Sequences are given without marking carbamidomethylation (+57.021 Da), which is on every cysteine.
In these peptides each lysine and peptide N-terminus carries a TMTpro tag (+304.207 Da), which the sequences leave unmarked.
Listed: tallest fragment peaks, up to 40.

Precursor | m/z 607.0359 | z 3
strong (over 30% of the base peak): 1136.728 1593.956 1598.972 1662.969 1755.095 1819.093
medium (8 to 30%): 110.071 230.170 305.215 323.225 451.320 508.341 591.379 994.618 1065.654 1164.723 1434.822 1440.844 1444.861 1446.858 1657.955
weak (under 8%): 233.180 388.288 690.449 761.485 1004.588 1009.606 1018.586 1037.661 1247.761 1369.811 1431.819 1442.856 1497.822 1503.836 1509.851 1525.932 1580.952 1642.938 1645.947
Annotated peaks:
305.215,whole tag
451.320,y1
508.341,y2
591.379,y3-CH4SO
690.449,y4-CH4SO
761.485,y5-CH4SO
994.618,b3
1018.586,y7-CH4SO
1037.661,a4
1065.654,b4
1136.728,a5
1164.723,b5
1247.761,b6-CH4SO
1819.093,parent
Call: KQEAVM[Oxidation]GK
Certainty: probable
Modified residues: oxidation on M6
Calculated monoisotopic mass: 1818.0855 Da
Share of listed intensity explained: 28%
Bonds covered: 5 of 7
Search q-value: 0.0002
Protein's organism: Rattus norvegicus
Measured neutral mass: 1818.086 Da
Residues whose order the peaks leave open: K1-E3

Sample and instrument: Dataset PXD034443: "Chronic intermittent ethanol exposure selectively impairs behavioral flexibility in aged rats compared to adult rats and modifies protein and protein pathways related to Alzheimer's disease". Sample source (organism): Rattus norvegicus. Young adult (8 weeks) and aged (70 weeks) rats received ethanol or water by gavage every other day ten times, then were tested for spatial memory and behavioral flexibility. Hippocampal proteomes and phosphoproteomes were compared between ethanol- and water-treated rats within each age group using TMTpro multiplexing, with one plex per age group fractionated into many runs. Experimental condition: material: hippocampus; time: young adult (8 weeks old at start); tmt mix: ethanol gavage and water gavage rats; fraction: 10. Proteolysis: trypsin. Instrument for these spectra: Q Exactive HF.